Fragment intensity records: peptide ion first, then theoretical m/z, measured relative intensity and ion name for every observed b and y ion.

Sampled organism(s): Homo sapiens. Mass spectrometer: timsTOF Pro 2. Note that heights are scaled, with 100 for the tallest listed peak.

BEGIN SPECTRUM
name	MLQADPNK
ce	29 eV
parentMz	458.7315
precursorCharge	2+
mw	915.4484
#, Mass, RA, annotation
1, 261.156, 58, y2
2, 358.208, 49, y3
3, 473.235, 43, y4
4, 544.273, 67, y5
5, 656.307, 71, b6
6, 672.331, 100, y6
7, 785.415, 28, y7
END SPECTRUM

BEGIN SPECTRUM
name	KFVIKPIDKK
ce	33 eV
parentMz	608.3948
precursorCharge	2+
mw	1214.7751
#, Mass, RA, annotation
1, 375.239, 100, b3
2, 600.372, 48, y5
3, 616.418, 56, b5
4, 728.466, 39, y6
5, 841.551, 67, y7
6, 940.619, 30, y8
7, 941.582, 75, b8
8, 1069.677, 27, b9
9, 1087.687, 40, y9
END SPECTRUM